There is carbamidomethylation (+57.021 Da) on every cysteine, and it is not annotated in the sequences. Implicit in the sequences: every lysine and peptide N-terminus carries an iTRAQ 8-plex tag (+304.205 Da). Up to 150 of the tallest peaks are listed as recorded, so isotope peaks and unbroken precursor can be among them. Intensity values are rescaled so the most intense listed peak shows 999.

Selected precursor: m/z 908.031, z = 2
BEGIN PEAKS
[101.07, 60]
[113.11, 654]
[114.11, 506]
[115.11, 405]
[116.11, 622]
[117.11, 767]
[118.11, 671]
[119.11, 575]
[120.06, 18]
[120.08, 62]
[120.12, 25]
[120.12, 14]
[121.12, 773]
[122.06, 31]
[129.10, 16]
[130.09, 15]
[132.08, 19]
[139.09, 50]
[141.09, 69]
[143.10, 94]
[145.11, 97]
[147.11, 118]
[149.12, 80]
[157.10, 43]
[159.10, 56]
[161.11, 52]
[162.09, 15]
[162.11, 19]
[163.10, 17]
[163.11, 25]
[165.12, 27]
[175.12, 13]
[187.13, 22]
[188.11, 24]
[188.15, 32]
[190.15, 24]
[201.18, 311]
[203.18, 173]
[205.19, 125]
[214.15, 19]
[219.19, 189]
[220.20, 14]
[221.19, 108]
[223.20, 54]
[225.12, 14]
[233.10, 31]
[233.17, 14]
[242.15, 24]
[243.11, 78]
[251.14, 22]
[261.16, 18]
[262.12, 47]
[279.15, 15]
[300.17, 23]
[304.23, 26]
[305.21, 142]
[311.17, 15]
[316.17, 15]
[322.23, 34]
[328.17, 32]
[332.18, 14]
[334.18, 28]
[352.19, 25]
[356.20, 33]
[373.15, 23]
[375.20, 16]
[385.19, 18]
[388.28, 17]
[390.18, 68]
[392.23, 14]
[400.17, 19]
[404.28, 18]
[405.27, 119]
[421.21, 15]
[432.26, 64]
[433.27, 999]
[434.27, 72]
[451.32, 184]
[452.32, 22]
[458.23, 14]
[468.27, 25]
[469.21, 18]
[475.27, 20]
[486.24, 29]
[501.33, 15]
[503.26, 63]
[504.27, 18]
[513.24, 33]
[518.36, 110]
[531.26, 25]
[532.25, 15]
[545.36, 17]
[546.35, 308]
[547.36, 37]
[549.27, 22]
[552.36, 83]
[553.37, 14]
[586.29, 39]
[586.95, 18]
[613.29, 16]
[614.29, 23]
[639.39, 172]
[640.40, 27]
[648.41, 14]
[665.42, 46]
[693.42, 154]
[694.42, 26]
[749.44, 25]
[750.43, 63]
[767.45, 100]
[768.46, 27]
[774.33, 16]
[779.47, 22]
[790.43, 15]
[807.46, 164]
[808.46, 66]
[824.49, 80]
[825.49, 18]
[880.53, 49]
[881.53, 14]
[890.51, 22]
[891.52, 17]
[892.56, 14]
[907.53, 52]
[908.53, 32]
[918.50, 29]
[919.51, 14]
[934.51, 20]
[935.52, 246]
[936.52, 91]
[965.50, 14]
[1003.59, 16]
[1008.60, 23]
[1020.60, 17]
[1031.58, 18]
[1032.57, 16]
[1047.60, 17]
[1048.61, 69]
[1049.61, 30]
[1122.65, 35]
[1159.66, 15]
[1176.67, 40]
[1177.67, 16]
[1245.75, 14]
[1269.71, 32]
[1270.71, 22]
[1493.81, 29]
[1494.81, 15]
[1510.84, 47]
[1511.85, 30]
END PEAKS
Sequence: QIFNQIQSTK (near certain)
PTMs: only the fixed ones; Elemental formula: C67[13C]14H135N21[15N]2O23; Explained intensity: 73%; Bond coverage: 9 of 9; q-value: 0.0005; Source protein: ATP synthase subunit gamma, mitochondrial (PHATRDRAFT_18398, B7FTE2); Protein positions: 28-37; Organism: Phaeodactylum tricornutum; Observed mass: 1814.047 Da; Stretches of unproven order: none
Peak identities: 451.32 is y1; 552.36 is y2; 639.39 is y3; 767.45 is y4; 880.53 is y5; 1008.60 is y6; 1122.65 is y7; 1269.71 is y8; 433.27 is b1; 546.35 is b2; 693.42 is b3; 807.46 is b4; 935.52 is b5; 1048.61 is b6; 1176.67 is b7; 749.44 is y4-H2O; 750.43 is y4-NH3; 432.26 is y5-NH3^2; 790.43 is b4-NH3; 918.50 is b5-NH3; 1031.58 is b6-NH3; 405.27 is a1; 518.36 is a2; 665.42 is a3; 779.47 is a4; 907.53 is a5; 214.15 is internal QI-CO; 242.15 is internal QI; 243.11 is internal NQ; 262.12 is internal FN; 375.20 is internal IFN; 390.18 is internal FNQ; 101.07 is Imm-Q; 305.21 is intact tag; 113.11 is tag reporter; 114.11 is tag reporter; 115.11 is tag reporter; 116.11 is tag reporter; 117.11 is tag reporter; 118.11 is tag reporter; 119.11 is tag reporter; 120.12 is tag reporter; 121.12 is tag reporter; 434.27 is b1+i; 452.32 is y1+i; 547.36 is b2+i; 553.37 is y2+i; 640.40 is y3+i; 694.42 is b3+i; 768.46 is y4+i; 808.46 is b4+i; 881.53 is y5+i; 908.53 is a5+i; 936.52 is b5+i; 1049.61 is b6+i; 1177.67 is b7+i; 1270.71 is y8+i

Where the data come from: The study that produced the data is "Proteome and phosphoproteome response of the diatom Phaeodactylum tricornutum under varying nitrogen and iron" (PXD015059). Material from Phaeodactylum tricornutum was analysed. The sample: material: cells. Proteins were digested with trypsin. Run on LTQ Orbitrap Velos.